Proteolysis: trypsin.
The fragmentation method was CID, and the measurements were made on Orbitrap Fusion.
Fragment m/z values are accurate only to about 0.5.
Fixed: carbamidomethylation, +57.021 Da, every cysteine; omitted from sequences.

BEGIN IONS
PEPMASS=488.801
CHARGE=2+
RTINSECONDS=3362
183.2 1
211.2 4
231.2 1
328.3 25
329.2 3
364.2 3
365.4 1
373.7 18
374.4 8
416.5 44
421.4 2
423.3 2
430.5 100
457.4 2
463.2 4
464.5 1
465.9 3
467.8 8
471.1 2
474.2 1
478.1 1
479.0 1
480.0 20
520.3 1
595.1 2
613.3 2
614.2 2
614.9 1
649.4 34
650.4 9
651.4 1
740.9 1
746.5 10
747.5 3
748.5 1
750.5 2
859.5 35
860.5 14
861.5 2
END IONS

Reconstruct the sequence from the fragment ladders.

The 2+ precursor ion, m/z 488.801, has neutral mass 975.587 Da.

y series read C-terminus first; origin at water plus a proton (19.018):
y2 231.2: +212.2 = a gap that may be D + P, or L/I + V (this step gives no order)
y3 328.3: +97.1 = P
y? 613.3: +285.0 = a gap that may be E + R, or V + W (this step gives no order)
y? 750.5: +137.2 = H
MH+ - last y ion: 226.1 = a gap that may be E + P, or L/I + L/I (this step gives no order)

Starting from a proton (1.007), the b series reads from the N-terminus:
b? 364.2: +363.2 = a stretch of undetermined residues
b? 463.2: +99.0 = V
b? 520.3: +57.1 = G
b? 649.4: +129.1 = E
b? 746.5: +97.1 = P
b? 859.5: +113.0 = L/I
(MH+ - H2O) less the final b ion: 99.1 = V

From these steps alone: [gap 226.1]HVGEPLV. Mass does not tell L from I, so L stands for either.

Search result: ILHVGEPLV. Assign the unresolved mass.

226.1 Da is IL, whose residues add up to 226.168.
Total: 975.575 Da calculated, 975.587 Da from the precursor.

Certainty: 99%
Interpreted peaks: 231.2 = y2; 328.3 = y3; 364.2 = b3; 373.7 = b7^2+; 430.5 = b8^2+; 463.2 = b4; 480.0 = precursor-H2O^2+; 520.3 = b5; 613.3 = y6; 649.4 = b6; 650.4 = b6 isotope; 746.5 = b7; 747.5 = b7 isotope; 750.5 = y7; 859.5 = b8; 860.5 = b8 isotope